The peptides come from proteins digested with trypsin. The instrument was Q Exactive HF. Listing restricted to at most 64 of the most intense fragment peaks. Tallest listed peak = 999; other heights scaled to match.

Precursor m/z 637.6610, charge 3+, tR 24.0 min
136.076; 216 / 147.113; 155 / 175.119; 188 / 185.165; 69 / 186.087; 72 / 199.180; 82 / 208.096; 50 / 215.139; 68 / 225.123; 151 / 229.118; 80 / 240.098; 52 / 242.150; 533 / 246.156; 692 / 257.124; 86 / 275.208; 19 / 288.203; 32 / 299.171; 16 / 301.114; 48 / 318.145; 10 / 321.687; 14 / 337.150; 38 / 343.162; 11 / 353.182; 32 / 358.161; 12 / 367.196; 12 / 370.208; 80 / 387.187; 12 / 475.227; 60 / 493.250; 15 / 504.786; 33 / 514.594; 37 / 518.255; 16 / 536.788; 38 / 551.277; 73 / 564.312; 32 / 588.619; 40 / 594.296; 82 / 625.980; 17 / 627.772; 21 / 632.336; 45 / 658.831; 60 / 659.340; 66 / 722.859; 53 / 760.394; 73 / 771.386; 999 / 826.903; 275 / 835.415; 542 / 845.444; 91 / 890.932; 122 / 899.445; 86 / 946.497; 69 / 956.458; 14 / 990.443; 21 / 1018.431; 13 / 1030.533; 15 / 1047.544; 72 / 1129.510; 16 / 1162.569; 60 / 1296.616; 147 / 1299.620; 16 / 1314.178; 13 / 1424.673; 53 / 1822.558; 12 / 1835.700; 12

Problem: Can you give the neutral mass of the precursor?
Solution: 1909.961 Da, i.e. (m/z − 1.00728) × 3.

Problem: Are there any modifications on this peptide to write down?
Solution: No modification to report.

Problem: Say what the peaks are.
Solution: y_14 2+ (771.386), y_2 (246.156), y_15 2+ (835.415), b_2 (242.150), y_15-NH3 2+ (826.903), y_1 (175.119), b_2-NH3 (225.123), y_16-NH3 2+ (890.932), y_16 2+ (899.445), internal QQ (257.124), b_3 (370.208), y_7 (760.394), internal QG (186.087), y_6 (659.340), y_12 2+ (658.831), y_4 (475.227), y_13 2+ (722.859), internal NDA (301.114), y_14 3+ (514.594), b_3-NH3 (353.182), y_9 (990.443), y_12-NH3 (1299.620), internal QGL (299.171), internal IND (343.162)

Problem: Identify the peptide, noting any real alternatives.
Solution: IQQPQGLRDDTAINDAR
Match confidence: 99%